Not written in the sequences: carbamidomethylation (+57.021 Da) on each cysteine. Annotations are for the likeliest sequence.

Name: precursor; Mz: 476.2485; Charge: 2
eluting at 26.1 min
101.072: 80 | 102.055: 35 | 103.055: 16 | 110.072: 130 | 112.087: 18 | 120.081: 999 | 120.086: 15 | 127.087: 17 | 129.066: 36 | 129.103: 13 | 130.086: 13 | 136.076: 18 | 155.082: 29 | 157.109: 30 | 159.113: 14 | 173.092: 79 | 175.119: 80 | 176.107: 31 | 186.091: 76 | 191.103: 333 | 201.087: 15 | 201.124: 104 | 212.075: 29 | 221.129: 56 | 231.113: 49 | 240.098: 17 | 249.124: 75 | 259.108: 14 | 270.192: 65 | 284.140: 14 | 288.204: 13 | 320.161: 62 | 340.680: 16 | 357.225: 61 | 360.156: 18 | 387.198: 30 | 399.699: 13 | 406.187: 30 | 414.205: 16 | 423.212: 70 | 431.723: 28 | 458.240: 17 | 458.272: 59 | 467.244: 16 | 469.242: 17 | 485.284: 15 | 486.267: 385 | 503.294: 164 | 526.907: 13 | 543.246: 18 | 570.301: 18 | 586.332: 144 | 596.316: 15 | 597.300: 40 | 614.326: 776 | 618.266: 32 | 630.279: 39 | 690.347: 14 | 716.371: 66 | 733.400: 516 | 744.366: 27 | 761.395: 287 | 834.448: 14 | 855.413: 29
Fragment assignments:
191.10: y2
270.19: b2
357.23: b3
486.27: b4
614.33: b5
761.40: b6
431.72: b7(2+)
173.09: y2-H2O
320.16: y3-H2O
469.24: b4-NH3
596.32: b5-H2O
597.30: b5-NH3
744.37: b6-NH3
423.21: b7-NH3(2+)
458.27: a4
586.33: a5
733.40: a6
467.24: parent-H2O(2+)
201.12: internal IS
221.13: internal FT-CO
231.11: internal FT-H2O
249.12: internal FT
101.07: Imm-Q
102.06: Imm-E
112.09: Imm-R-NH3
120.08: Imm-F
ID: RISEQFTA
Assignment confidence: near certain, 99%
Intensity explained: 79% | Backbone bonds with an ion: 6 of 7 | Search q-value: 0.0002 | Precursor neutral mass: 950.482 Da | Specificity: one end was not made by the enzyme | Residues the ladder does not order: R1-I2

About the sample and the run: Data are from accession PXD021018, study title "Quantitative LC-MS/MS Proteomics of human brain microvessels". Organism of origin: Homo sapiens. Recorded for this sample: material: brain microvessels; extract: tryptic peptides (FASP). Enzyme: trypsin. Instrument: Q Exactive HF (fragmentation by HCD).